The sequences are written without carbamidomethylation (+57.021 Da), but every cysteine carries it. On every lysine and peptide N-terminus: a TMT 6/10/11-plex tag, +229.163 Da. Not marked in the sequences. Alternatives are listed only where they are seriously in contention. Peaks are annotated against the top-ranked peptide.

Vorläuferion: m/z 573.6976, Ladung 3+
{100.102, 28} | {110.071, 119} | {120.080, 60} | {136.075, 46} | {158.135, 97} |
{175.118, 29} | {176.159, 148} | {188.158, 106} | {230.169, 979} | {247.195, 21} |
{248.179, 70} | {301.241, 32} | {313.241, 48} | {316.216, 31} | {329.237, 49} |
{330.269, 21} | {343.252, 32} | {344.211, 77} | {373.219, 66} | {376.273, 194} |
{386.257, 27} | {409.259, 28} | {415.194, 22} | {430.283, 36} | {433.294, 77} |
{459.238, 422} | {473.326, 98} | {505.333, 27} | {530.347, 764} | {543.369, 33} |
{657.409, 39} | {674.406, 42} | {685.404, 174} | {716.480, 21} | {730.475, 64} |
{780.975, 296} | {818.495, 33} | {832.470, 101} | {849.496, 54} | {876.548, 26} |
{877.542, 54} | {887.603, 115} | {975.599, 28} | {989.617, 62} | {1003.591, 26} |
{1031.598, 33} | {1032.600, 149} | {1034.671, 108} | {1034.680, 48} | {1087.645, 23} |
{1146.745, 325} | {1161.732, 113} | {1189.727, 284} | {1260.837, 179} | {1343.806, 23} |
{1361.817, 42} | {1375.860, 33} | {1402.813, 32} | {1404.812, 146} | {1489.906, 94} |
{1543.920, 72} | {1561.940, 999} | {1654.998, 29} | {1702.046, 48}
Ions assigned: y1 = 376.273; y2 = 433.294; y3 = 530.347; y4 = 887.603; y5 = 1034.680; y7 = 1260.837; y8 = 1375.860; b1 = 344.211; b2 = 459.238; b4 = 685.404; b5 = 832.470; b6 = 1189.727; b8 = 1343.806; a1 = 316.216; a4 = 657.409; a6 = 1161.732; imm(F) = 120.080; whole tag = 230.169
Rank 1: NDLIFKPGK, probability 99%
Elemental formula: C72[13C]12H138N15[15N]3O19 | Protein: VWFA domain-containing protein (NEMVEDRAFT_v1g245710, A7SJN0) | Observed mass: 1718.071 Da

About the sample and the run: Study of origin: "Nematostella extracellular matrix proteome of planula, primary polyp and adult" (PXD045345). Sample organism: Nematostella vectensis. Sample conditions: material: decellularized mesoglea (extracellular matrix). Proteolysis was carried out with trypsin. The data come from Q Exactive.